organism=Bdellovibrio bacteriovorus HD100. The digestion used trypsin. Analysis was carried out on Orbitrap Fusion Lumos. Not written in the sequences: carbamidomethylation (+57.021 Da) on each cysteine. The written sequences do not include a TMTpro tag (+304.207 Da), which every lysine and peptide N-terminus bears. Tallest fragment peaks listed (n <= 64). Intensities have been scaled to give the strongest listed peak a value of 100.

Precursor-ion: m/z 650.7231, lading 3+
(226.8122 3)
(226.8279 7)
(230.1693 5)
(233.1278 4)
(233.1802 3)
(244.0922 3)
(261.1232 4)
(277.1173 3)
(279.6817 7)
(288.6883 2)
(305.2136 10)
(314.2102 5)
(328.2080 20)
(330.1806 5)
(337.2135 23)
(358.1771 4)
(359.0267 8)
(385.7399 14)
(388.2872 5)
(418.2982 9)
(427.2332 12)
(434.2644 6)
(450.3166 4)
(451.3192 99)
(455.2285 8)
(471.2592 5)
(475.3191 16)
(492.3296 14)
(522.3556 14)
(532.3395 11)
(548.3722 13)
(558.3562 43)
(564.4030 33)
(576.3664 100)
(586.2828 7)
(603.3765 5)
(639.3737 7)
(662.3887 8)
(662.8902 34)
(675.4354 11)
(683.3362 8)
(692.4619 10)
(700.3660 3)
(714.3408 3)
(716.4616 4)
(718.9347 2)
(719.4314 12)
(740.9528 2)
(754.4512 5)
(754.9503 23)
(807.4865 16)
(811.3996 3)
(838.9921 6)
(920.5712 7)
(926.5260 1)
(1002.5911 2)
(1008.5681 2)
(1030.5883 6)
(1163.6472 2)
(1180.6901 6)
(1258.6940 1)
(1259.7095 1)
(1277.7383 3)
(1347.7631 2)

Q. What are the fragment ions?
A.
mz,ion
233.1278,internal PY-CO
244.0922,internal DQ
261.1232,internal PY
305.2136,tag ion
358.1771,internal PPY
418.2982,b1
451.3192,y1
455.2285,internal PPPY
471.2592,internal PPYL
475.3191,b2
548.3722,a3
558.3562,b3-H2O
564.4030,y2
576.3664,b3
586.2828,internal PPYLD
639.3737,y8²⁺
675.4354,y3-NH3
683.3362,internal PPPYLD
692.4619,y3
714.3408,internal PPYLDQ
807.4865,y4
920.5712,y5
1002.5911,a7
1030.5883,b7
1180.6901,y7
1258.6940,b9
1277.7383,y8

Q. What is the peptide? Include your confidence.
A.
* LGTPPPYLDQLK: 99%

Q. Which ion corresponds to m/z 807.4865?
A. The m/z 807.4865 peak is y4, meaning the last 4 residues (DQLK), charge 1+.

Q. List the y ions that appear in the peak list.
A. y1, y2, y3, y4, y5, y7 and y8.

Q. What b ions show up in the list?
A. b1, b2, b3, b7 and b9.